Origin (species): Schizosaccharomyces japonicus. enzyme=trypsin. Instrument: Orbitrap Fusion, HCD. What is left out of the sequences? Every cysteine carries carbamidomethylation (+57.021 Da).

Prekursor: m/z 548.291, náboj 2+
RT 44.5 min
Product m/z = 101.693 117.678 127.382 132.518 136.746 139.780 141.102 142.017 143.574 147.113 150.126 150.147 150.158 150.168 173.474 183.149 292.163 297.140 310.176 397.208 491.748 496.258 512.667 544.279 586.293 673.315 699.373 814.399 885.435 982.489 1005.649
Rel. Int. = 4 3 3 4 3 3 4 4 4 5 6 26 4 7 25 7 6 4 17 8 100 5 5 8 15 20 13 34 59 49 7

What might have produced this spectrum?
{"IPADIFEYK": "high"}

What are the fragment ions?
147.113 → y1
183.149 → a2
292.163 → y2-H2O
310.176 → y2
397.208 → b4
491.748 → y8++
544.279 → int PADIF
586.293 → y4
673.315 → int PADIFE
699.373 → y5
814.399 → y6
885.435 → y7
982.489 → y8

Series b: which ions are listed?
b4.